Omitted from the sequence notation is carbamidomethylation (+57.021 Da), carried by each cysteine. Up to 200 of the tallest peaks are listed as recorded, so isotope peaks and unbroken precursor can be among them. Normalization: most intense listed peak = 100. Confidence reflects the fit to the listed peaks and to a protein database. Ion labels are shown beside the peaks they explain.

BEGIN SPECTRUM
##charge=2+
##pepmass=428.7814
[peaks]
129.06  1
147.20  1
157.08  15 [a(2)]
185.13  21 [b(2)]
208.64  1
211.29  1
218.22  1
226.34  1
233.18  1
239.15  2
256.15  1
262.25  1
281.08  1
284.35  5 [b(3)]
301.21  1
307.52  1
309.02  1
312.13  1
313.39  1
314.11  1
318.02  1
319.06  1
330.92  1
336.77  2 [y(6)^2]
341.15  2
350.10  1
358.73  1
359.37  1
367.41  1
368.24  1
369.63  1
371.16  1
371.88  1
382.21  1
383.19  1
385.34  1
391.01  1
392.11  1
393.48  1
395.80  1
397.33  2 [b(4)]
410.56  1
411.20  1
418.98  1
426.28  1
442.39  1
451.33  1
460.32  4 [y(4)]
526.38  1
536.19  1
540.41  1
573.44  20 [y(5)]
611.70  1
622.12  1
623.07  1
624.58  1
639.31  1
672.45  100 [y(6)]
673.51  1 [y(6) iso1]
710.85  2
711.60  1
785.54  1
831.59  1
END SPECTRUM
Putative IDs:
* AIVLELAK | very high
Modifications: none | Elemental formula: C40H73N9O11 | Explained intensity: 88% | Bond coverage: 3 of 7 | Species: Serendipita vermifera | Residues whose order the peaks leave open: A1-I2, E5-K8

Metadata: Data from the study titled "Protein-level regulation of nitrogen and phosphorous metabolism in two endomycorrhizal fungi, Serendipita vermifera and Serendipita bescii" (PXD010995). The sample analysed here came from Serendipita vermifera MAFF 305830. The sample: method: 2D LC-MS/MS, LTQ Orbitrap. The digesting enzyme was trypsin. Fragment m/z values are accurate only to about 0.5.